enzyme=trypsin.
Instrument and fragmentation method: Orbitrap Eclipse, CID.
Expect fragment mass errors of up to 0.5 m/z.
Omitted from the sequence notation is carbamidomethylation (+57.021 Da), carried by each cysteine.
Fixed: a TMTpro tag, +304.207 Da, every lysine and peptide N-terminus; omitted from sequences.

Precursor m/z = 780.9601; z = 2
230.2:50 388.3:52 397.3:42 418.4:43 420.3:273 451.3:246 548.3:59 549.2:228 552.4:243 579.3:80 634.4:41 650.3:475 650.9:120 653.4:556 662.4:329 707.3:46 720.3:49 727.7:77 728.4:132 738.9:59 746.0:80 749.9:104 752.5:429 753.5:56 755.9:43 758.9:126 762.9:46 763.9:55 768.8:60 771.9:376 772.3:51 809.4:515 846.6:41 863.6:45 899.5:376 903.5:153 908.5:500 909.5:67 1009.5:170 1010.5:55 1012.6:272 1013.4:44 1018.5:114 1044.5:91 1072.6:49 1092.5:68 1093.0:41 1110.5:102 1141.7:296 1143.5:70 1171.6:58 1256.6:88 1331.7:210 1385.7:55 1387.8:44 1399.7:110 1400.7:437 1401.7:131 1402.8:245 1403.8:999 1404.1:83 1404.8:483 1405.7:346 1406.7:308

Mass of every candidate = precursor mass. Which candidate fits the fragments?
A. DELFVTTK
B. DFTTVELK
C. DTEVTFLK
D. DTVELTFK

Candidate A: DELFVTTK.

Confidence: 99%
Interpreted peaks: 420.3 [b1]; 451.3 [y1]; 549.2 [b2]; 552.4 [y2]; 634.4 [a3]; 653.4 [y3]; 662.4 [b3]; 752.5 [y4]; 753.5 [y4 13C]; 771.9 [parent-H2O++]; 809.4 [b4]; 899.5 [y5]; 908.5 [b5]; 909.5 [b5 13C]; 1009.5 [b6]; 1010.5 [b6 13C]; 1012.6 [y6]; 1092.5 [b7-H2O]; 1110.5 [b7]; 1141.7 [y7]